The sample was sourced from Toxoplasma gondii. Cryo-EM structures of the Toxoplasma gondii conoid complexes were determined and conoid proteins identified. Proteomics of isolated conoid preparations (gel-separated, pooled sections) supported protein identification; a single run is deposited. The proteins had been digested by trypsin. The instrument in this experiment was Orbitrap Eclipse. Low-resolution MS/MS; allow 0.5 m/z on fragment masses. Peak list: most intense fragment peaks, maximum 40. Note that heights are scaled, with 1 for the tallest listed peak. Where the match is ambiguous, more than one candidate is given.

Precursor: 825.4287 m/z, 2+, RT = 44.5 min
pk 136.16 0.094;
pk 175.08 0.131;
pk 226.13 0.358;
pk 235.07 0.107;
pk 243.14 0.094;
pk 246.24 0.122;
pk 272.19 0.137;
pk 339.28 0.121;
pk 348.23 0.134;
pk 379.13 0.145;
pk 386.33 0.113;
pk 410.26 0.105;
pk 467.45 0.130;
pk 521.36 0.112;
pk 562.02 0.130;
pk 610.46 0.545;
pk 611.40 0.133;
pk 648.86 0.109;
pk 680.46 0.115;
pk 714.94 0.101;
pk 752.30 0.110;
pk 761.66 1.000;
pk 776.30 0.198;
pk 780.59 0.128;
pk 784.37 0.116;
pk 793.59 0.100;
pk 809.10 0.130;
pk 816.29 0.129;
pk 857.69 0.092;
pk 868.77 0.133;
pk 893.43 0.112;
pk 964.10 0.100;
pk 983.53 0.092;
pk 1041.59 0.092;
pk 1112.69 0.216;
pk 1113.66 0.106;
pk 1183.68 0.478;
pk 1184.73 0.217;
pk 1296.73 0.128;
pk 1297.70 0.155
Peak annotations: 175.08 -> y1; 226.13 -> b3; 272.19 -> y2; 467.45 -> b5; 521.36 -> b6-NH3; 610.46 -> y5; 611.40 -> y5 13C; 648.86 -> y11++; 761.66 -> y13++; 816.29 -> p-H2O++; 983.53 -> y8; 1112.69 -> y9; 1113.66 -> y9 13C; 1183.68 -> y10; 1184.73 -> y10 13C; 1296.73 -> y11
Best candidate: GAPQLAEEEDPLKPR (high, 99%)
Intensity explained: 59% | Cleavages seen: 9 of 14 | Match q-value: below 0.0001 | Species: Toxoplasma gondii | Observed mass: 1648.843 Da | Residues the ladder does not order: G1-A2, E8-D10, P11-K13